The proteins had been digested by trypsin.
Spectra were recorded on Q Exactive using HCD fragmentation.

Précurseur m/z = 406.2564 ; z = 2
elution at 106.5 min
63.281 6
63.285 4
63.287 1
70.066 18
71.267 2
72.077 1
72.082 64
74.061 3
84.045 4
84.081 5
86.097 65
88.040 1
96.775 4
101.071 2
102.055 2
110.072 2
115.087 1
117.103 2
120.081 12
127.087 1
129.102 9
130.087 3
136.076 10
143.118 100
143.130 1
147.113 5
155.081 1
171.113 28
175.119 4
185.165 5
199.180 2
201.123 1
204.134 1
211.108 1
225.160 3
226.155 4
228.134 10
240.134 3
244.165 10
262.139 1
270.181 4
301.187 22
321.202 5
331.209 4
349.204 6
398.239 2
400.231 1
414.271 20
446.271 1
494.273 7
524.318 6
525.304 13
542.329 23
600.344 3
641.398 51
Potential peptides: {"GLVQLGPK": 0.99}
Formula: C37H66N10O10
Error: +2.3 ppm
Bonds covered: 6 of 7
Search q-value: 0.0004
Residues whose order the peaks leave open: G1-L2
Fragment annotation: immonium P (70.066), immonium V (72.082), immonium Q-NH3 (84.045), immonium K-NH3 (84.081), immonium L/I (86.097), immonium Q (101.071), int(GP-CO) (127.087), y1-H2O (129.102), y1-NH3 (130.087), a2 (143.118), y1 (147.113), int(GP) (155.081), b2 (171.113), y2-H2O (226.155), int(VQ) (228.134), y2 (244.165), b3 (270.181), y3 (301.187), y6++ (321.202), b4 (398.239), y4 (414.271), y5-NH3 (525.304), y5 (542.329), y6 (641.398)